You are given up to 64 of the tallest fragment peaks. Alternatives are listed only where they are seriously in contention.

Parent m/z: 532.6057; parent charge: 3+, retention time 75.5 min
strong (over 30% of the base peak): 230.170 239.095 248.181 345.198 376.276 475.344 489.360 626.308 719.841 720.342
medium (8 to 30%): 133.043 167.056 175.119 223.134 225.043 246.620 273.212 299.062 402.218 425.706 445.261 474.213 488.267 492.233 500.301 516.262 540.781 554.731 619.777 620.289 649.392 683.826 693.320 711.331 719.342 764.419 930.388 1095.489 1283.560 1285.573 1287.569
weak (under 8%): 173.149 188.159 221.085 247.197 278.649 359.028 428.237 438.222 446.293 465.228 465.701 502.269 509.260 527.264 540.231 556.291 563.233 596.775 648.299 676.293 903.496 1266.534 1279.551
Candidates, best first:
1. [+229.1629]-DGNC[+57.0215]RDC[+57.0215]IK[+229.1629]: 0.99
Formula: C58[13C]8H112N18[15N]2O21S2
Calculated mass: 1594.7961 Da
Error: -0.5 ppm
Explained intensity: 41%
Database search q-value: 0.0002
From protein: Mitochondrial import receptor subunit TOM34 (TOMM34, Q15785)
Protein positions: 64-72
Taxon: Homo sapiens
Observed mass: 1594.795 Da
Stretches of unproven order: none
Fragment assignments:
y1 376.276
y2 489.360
y3 649.392
y4 764.419
y6 2+ 540.781
y8 2+ 626.308
b1 345.198
b2 402.218
b3 516.262
b4 676.293
b6 2+ 474.213
y5-NH3 903.496
b6-NH3 930.388
b6-NH3 2+ 465.701
a3 488.267
a4 648.299
C(cam) immonium 133.043
cleaved tag 230.170

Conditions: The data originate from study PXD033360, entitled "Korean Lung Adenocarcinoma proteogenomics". Sampled organism(s): Homo sapiens. The sample: material: lung tissue; clinical group: never-smoker lung adenocarcinoma without EGFR or ALK alteration; extract: tryptic peptides, high-pH reversed-phase fraction, global proteome; fraction: 4. Digestion enzyme: trypsin. Instrument used: Q Exactive. Fragmentation used: HCD.